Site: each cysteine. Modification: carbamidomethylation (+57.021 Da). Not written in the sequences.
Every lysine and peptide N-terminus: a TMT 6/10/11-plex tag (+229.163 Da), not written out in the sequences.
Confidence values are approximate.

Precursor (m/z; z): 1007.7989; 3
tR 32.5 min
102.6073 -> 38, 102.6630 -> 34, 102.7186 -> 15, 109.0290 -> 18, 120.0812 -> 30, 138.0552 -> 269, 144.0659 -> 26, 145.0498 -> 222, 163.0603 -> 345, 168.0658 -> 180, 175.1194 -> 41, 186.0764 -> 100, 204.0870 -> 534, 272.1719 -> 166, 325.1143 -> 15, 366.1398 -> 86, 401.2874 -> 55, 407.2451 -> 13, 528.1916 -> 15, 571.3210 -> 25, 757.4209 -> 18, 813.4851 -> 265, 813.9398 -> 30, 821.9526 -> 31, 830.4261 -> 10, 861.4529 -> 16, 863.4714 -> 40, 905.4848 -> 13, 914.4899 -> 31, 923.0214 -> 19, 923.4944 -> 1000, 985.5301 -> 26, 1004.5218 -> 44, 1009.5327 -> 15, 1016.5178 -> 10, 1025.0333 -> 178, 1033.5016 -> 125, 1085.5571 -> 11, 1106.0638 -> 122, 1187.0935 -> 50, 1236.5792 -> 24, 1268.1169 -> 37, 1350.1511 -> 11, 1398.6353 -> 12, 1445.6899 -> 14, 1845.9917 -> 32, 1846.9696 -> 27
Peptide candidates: {"N(HexNAc2Hex6)QSVGDPTVDLIR": "good"}
Modified residues: an N-glycan of composition HexNAc2Hex6 on N1
Formula: C119[13C]4H206N21[15N]O64
Calculated monoisotopic mass: 3020.3646 Da
Error: +3.4 ppm
Peaks accounted for:
923.4944 Y1(2+)
204.0870 HexNAc
138.0552 HexNAc fragment
813.4851 y7
168.0658 HexNAc-2H2O
1025.0333 Y2(2+)
1106.0638 Y3(2+)
186.0764 HexNAc-H2O
366.1398 HexHexNAc
401.2874 y3
1187.0935 Y4(2+)
175.1194 y1
1268.1169 Y5(2+)
1845.9917 Y1
821.9526 Y0(2+)
144.0659 HexNAc fragment
985.5301 y9
528.1916 Hex2HexNAc
407.2451 y7(2+)
830.4261 b6

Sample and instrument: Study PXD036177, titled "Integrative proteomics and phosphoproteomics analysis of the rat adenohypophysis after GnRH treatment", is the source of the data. Taxon: Rattus norvegicus. Experimental condition: material: adenohypophysis; multiplexed conditions: negative control and GnRH (gonadorelin) treated. The protease here was trypsin. MS2 spectra: HCD, acquired on Q Exactive HF.